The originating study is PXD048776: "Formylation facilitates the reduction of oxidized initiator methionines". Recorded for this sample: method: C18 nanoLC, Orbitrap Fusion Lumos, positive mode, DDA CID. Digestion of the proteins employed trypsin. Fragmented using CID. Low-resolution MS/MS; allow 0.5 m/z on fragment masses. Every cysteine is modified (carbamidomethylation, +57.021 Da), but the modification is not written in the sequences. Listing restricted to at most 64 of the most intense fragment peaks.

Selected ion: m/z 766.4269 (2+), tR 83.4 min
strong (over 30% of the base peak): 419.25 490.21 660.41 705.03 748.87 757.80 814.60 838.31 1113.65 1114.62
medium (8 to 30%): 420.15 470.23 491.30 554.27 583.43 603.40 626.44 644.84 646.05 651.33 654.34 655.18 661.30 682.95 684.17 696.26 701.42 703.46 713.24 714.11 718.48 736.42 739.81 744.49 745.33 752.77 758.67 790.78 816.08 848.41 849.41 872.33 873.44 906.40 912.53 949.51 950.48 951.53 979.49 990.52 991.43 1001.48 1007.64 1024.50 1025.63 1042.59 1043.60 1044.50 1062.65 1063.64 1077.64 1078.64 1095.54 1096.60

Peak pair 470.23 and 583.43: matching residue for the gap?
A difference of 113.20 is observed; it matches leucine or isoleucine (L/I), residue mass 113.08.

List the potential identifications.
  INELLTSTGLAPFR (prob. 99%)

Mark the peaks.
419.25 y3; 420.15 y3 isotope; 470.23 b4; 490.21 y4; 583.43 b5; 603.40 y5; 660.41 y6; 661.30 y6 isotope; 757.80 precursor-H2O²⁺; 848.41 y8; 849.41 y8 isotope; 949.51 y9; 1042.59 b10; 1062.65 y10; 1063.64 y10 isotope; 1096.60 b11-NH3; 1113.65 b11

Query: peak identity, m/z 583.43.
mz=583.43; ion=b5; description=the first 5 residues (INELL), charge 1+

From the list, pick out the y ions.
y3, y4, y5, y6, y8, y9 and y10.

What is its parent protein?
Ribosome-associated ATPase (rbbA, P37624), residues 128 to 141.